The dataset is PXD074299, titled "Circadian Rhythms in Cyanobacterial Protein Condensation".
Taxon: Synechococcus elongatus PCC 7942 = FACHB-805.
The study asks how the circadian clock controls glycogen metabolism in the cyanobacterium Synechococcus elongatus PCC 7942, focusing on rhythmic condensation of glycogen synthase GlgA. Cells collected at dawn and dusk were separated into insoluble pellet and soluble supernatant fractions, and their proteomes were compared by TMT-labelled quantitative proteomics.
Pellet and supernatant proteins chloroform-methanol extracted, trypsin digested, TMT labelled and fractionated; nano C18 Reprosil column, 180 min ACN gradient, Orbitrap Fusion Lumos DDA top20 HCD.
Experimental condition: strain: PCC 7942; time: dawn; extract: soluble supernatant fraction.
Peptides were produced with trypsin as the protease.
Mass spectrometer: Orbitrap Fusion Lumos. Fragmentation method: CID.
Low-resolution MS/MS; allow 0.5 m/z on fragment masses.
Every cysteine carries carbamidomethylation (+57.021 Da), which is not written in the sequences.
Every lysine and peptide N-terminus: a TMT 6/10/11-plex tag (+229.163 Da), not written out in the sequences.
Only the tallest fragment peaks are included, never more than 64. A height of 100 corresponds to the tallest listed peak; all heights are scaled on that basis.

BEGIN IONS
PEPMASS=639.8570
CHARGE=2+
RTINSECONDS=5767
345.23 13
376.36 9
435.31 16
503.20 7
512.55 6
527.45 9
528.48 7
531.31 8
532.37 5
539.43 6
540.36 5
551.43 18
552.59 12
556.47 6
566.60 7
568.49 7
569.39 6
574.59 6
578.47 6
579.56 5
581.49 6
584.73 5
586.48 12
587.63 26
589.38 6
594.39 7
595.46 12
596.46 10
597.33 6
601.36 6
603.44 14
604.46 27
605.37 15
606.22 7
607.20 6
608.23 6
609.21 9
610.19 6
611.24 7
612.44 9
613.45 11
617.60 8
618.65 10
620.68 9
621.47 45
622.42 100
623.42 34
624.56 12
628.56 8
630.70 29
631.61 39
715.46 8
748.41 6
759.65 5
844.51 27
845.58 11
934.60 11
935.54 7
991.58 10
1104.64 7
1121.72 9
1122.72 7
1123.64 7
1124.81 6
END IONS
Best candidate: DWLAEFLR, probability 0.99
Modified residues: only the fixed ones | Mass error: +1.8 ppm | Bond coverage: 6 of 7 | Protein's organism: Synechococcus elongatus | Observed mass: 1277.699 Da | Order not shown by the fragments: L3-A4
Peaks accounted for:
345.23  b1
435.31  y3
531.31  b2
715.46  b4
748.41  y6
844.51  b5
845.58  b5 isotope
934.60  y7
935.54  y7 isotope
991.58  b6
1104.64  b7